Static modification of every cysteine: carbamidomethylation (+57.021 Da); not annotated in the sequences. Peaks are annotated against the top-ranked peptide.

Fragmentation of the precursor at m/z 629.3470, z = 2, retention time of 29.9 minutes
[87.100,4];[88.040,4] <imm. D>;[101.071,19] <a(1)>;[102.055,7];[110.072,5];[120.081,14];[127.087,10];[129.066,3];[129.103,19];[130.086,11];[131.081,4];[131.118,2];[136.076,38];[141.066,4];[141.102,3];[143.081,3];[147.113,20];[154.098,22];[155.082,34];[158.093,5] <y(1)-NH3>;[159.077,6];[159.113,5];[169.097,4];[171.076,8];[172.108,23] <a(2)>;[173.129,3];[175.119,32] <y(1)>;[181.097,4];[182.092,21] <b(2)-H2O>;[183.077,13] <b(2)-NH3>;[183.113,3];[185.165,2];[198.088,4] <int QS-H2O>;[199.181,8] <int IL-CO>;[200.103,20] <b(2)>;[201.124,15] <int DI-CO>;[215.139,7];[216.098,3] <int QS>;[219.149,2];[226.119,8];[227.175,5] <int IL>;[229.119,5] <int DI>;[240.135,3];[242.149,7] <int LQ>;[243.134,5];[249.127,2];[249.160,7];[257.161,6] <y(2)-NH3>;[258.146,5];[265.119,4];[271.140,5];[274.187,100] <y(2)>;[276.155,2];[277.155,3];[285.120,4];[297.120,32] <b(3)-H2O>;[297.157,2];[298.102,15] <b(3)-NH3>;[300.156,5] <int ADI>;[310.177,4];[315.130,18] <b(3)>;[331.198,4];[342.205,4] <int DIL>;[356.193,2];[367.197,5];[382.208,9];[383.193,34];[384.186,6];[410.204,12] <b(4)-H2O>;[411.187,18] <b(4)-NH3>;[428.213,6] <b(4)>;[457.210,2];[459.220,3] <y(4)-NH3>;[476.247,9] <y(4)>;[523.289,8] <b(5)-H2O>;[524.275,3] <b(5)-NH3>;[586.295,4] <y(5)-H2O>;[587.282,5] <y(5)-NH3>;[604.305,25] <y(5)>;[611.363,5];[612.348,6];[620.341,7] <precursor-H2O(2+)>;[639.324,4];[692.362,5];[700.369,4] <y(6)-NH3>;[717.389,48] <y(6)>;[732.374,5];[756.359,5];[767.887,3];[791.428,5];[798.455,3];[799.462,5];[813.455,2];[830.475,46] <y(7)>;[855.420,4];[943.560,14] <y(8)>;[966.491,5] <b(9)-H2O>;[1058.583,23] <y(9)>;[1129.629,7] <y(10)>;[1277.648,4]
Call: QADILLQSDVR
Chance of being right: 99%
Competing matches: n/a
Modifications: none
Theoretical neutral mass: 1256.6725 Da
Mass error: +5.5 ppm
Cleavages seen: 9 of 10
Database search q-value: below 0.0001
Measured neutral mass: 1256.679 Da
Order not shown by the fragments: S8-D9

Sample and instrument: The sample material stems from Felis catus. Recorded for this sample: material: brain tissue; health: healthy. Enzyme used for proteolysis: trypsin. How were the spectra acquired? On Q Exactive HF, using HCD.